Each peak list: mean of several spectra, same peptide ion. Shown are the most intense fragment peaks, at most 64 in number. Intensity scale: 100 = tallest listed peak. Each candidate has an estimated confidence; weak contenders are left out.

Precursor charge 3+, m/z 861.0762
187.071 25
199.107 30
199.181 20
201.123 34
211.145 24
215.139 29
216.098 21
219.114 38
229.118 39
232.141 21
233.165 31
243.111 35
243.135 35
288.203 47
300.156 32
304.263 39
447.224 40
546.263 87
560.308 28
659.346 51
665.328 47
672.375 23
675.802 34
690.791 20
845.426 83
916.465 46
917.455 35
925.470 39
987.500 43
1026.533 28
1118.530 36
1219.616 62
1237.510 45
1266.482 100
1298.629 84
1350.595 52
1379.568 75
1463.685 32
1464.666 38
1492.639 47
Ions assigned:
m/z 546.26: y5
m/z 845.43: y7
m/z 1350.60: b12
m/z 659.35: y6
m/z 916.47: y8
m/z 1237.51: b11
m/z 987.50: y9
m/z 1464.67: b13 iso1
m/z 917.46: y8 iso1
m/z 675.80: b12++
m/z 1463.69: b13
m/z 232.14: y2
Proposed peptide: Q(pyro)NEPEDHFGSLLLMAAWLAENGR, highly likely, 90%
Formula: C114H169N31O36S; Calculated mass: 2580.2067 Da; Intensity explained: 34%; From protein: Tat proofreading chaperone DmsD (dmsD, P69853); Position in protein: 121-143

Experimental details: Species of origin: Escherichia coli. The peptide ions were fragmented by HCD.